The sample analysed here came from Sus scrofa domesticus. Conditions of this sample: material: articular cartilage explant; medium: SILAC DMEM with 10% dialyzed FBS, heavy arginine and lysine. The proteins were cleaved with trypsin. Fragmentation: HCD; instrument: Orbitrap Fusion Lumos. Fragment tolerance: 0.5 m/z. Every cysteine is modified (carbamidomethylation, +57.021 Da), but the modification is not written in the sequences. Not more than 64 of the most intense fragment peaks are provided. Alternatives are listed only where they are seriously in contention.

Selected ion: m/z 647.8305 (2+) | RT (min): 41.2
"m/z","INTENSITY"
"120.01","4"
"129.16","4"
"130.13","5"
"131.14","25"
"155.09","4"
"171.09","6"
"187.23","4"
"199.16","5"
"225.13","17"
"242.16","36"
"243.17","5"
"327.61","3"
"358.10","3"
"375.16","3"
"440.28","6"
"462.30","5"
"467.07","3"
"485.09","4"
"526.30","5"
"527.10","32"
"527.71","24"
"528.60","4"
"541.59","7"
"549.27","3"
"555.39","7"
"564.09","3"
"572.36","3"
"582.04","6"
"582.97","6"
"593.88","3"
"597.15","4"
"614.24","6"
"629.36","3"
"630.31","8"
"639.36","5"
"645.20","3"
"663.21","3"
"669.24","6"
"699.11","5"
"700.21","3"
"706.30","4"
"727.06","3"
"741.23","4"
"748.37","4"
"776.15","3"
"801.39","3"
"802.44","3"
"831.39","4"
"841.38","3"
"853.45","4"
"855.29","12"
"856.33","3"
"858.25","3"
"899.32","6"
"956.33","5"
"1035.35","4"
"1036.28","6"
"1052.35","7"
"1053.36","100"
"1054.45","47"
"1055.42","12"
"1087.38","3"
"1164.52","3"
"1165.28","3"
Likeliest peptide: LQPTWNDLGDK[Label:13C(6)15N(2)]
Confidence: 0.99
Formula: C51[13C]6H87N13[15N]2O19 | Precursor mass error: +1.5 ppm | Bond coverage: 5 of 10 | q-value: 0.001 | Neutral mass: 1293.646 Da | Order taken from the database: L1-Q2, T4-W5, D7-D10
Peak labels:
- y_1, 155.09
- b_2-NH3, 225.13
- b_2, 242.16
- y_9++, 527.10
- y_5, 555.39
- y_6, 669.24
- y_7 or b_7, 855.29
- y_8, 956.33
- y_9, 1053.36
- y_9 iso1, 1054.45
- y_10-NH3, 1164.52